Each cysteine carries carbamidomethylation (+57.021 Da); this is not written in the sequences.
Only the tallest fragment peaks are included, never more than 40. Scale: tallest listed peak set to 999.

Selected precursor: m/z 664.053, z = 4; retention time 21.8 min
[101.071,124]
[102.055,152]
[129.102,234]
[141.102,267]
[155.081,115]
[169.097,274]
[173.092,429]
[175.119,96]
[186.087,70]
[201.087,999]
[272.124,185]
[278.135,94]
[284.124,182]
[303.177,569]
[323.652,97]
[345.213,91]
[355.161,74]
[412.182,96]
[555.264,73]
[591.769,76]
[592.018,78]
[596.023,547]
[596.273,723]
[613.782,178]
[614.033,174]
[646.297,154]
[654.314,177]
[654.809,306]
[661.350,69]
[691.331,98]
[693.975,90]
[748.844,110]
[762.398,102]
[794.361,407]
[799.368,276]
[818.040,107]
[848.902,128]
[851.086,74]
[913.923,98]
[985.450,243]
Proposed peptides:
1. AEAPADQGSEVTDNQREEAVHDQR as its M+1 isotope: good
Modified residues: none | Formula: C105H166N36O45 | Theoretical neutral mass: 2651.1808 Da | Bonds covered: 10 of 23 | Protein: Coiled-coil domain-containing protein 8 (CCDC8, Q9H0W5) | Organism: Homo sapiens
Peaks accounted for: y1 = 175.12 | y2 = 303.18 | y4 = 555.26 | y4^2 = 278.14 | y11^2 = 691.33 | y12^2 = 748.84 | y13^2 = 799.37 | y14^2 = 848.90 | y17^2 = 985.45 | y21^3 = 794.36 | y21^4 = 596.02 | y22^3 = 818.04 | y22^4 = 613.78 | b2 = 201.09 | b3 = 272.12 | a2 = 173.09 | AP-28 internal = 141.10 | AP internal = 169.10 | QG internal = 186.09 | PAD internal = 284.12 | APAD internal = 355.16 | PADQ internal = 412.18 | imm. Q = 101.07 | imm. E = 102.06 | y21^4 iso1 = 596.27 | y22^4 iso1 = 614.03

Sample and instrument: Biological source: Homo sapiens. Sample conditions: method: strong cation exchange fractionation; extract: strong cation exchange peptide fraction; fraction: SCX fraction 4. Protein digestion was performed with trypsin. Fragmented using HCD.